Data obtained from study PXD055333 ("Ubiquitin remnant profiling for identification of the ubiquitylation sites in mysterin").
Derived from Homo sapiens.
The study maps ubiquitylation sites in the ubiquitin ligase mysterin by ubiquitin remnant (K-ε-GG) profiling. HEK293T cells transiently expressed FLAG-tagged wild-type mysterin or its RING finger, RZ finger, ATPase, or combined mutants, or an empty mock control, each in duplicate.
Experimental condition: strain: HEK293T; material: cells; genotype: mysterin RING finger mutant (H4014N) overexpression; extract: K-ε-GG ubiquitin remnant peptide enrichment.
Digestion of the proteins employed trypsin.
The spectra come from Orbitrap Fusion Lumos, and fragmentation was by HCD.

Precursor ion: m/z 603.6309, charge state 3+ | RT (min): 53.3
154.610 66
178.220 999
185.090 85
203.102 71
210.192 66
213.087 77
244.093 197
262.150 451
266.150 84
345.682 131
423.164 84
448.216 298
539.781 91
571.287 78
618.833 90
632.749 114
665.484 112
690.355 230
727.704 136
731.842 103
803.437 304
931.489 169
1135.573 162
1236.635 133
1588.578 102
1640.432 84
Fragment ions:
  262.15 y2
  448.22 y4
  690.36 y5
  345.68 y5++
  803.44 y6
  931.49 y7
  539.78 y8++
  1135.57 y9
  1236.64 y10
  731.84 y12-NH3++
  213.09 b2-H2O
  203.10 a2
  244.09 internal NE
Sequence: ETVNETGFQLK[GG]ADSR (0.99)
Formula: C75H121N23O29 | Error: +0.5 ppm | Matched intensity: 54% | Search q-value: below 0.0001 | Protein match: Sorting nexin-4 (SNX4, O95219) | Protein positions: 189-203 | Protein's organism: Homo sapiens | Precursor neutral mass: 1807.871 Da